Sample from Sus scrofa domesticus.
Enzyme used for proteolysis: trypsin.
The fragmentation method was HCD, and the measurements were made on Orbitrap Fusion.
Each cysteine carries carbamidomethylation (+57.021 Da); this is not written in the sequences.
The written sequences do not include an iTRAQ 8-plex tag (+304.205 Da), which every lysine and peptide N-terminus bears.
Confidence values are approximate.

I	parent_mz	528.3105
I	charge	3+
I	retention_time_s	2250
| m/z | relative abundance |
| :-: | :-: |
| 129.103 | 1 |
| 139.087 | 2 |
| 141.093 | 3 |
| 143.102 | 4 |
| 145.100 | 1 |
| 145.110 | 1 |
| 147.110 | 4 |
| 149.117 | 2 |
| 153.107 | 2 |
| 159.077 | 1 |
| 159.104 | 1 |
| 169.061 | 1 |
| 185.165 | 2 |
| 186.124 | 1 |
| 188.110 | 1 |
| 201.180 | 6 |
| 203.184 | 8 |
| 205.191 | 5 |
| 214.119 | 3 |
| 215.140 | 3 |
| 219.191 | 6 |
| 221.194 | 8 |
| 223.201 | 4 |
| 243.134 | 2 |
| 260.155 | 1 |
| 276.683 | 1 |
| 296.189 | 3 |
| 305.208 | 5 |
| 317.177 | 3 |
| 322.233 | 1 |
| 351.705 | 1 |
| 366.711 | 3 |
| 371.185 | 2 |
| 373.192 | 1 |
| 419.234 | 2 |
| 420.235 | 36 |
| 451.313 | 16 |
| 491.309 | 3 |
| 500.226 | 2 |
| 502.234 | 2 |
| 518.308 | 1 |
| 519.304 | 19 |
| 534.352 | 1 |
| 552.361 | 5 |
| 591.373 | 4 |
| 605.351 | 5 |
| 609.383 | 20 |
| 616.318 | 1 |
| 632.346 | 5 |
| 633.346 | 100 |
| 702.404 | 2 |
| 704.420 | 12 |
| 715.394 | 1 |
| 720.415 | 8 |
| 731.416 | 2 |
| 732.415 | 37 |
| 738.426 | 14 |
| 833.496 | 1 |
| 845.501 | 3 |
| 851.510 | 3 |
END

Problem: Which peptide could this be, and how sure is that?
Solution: DVNVIEGTK [99%]

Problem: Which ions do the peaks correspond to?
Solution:
159.077,internal GT
186.124,internal VN-CO
214.119,internal VN
243.134,internal IE
276.683,y2 2+
296.189,y3-H2O 2+
305.208,cleaved tag
420.235,b1
451.313,y1
491.309,a2
519.304,b2
534.352,y2-H2O
552.361,y2
591.373,y3-H2O
605.351,a3
609.383,y3
616.318,b3-NH3
633.346,b3
704.420,a4
715.394,b4-NH3
720.415,y4-H2O
732.415,b4
738.426,y4
833.496,y5-H2O
845.501,b5
851.510,y5

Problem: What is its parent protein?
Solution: Titin (A0A8D0P1X1), residues 2403 to 2411; it is shared, with other genes numbering 31.

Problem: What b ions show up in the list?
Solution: b1, b2, b3, b4 and b5.